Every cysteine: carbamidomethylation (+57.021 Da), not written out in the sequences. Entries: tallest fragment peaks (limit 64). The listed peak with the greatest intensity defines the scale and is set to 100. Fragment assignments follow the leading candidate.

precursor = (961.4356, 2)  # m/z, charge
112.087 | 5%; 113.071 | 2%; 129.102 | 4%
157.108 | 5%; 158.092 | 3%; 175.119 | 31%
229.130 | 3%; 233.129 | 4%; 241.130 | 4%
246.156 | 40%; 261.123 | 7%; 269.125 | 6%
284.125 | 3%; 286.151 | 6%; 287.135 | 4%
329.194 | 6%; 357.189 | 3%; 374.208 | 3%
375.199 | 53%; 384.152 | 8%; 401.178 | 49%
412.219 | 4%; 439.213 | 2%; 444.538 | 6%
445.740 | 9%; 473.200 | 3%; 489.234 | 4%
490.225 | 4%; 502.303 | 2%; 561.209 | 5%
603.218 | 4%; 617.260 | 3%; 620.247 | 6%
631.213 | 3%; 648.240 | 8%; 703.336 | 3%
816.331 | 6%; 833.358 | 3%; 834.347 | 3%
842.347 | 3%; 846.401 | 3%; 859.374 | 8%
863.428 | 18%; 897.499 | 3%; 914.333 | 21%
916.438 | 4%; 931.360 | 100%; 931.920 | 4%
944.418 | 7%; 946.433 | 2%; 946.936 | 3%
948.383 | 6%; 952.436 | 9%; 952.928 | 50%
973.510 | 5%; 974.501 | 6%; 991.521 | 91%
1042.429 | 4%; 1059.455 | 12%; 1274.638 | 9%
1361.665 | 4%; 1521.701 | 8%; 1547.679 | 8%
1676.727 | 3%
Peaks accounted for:
931.360 → b8
991.521 → y8
375.199 → y3
952.928 → p-NH3 2+
401.178 → b3
246.156 → y2
175.119 → y1
914.333 → b8-NH3
863.428 → y7
1059.455 → b9
952.436 → p-H2O 2+
1274.638 → y11
648.240 → b5
1547.679 → b13
1521.701 → y13
384.152 → b3-NH3
261.123 → internal PY
974.501 → y8-NH3
816.331 → b7
286.151 → b2
269.125 → b2-NH3
620.247 → a5
561.209 → b4
112.087 → Imm-R-NH3
973.510 → y8-H2O
157.108 → y1-H2O
489.234 → internal PYID
1042.429 → b9-NH3
1361.665 → y12
233.129 → internal PY-CO
490.225 → y4
412.219 → internal PADK
158.092 → y1-NH3
1676.727 → b14
631.213 → b5-NH3
229.130 → y2-NH3
357.189 → y3-H2O
473.200 → y4-NH3
846.401 → y7-NH3
284.125 → internal PAD
374.208 → internal PYI
502.303 → internal KPYI
Interpretation: REDCSPADKPYIDEAR 0.99
Modified residues: only the fixed ones | Molecular formula: C79H124N24O30S | Calculated mass: 1920.8636 Da | Explained intensity: 87% | Cleavages seen: 11 of 15 | Protein's organism: Homo sapiens | Precursor neutral mass: 1920.857 Da

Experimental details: The sample was taken from Homo sapiens. Sample conditions: clinical group: histologically normal; time: adult; material: kidney; extract: SDS-PAGE gel protein fractionation; method: gel fractionation, LTQ Orbitrap Velos; fraction: 12. Peptides were generated by digestion with trypsin. Acquired with HCD fragmentation.